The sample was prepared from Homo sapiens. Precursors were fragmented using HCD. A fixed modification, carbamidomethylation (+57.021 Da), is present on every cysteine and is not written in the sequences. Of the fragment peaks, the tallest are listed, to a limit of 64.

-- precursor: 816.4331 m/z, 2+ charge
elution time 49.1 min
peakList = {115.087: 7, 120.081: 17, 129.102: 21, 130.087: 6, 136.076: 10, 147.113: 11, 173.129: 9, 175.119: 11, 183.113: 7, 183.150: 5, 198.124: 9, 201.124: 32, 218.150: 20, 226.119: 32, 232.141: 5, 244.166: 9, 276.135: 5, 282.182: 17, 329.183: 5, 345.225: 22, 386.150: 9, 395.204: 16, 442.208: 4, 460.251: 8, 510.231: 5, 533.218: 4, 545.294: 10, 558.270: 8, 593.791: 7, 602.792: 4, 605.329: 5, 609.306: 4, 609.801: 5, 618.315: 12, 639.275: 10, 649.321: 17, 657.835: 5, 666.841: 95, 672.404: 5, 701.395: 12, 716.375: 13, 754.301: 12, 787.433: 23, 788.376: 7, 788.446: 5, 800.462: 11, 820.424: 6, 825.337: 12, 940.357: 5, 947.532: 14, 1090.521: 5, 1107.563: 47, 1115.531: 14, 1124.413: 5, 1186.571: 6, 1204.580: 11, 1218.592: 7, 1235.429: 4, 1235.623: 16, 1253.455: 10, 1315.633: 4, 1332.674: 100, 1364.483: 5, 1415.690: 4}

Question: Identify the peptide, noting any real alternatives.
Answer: LSVPQCFVRPTEAK
Confidence in the match: firm, 99%

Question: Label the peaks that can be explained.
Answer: immonium F (120.081), y1-H2O+ (129.102), y1-NH3+ (130.087), y1+ (147.113), a2+ (173.129), b2-H2O+ (183.113), PQ-CO internal (198.124), b2+ (201.124), y2+ (218.150), PQ internal (226.119), b3-H2O+ (282.182), y3-H2O+ (329.183), PQC internal (386.150), PQCF internal (533.218), y5+ (545.294), y10-H2O++ (609.306), y10-NH3++ (609.801), y10++ (618.315), y11-H2O++ (657.835), y11++ (666.841), y6+ (701.395), y12++ (716.375), y7+ (800.462), y8+ (947.532), y9+ (1107.563), y10-NH3+ (1218.592), y10+ (1235.623), y11+ (1332.674)

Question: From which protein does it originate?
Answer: ATP-dependent RNA helicase DHX15 (DHX15, O43143), residues 594 to 607.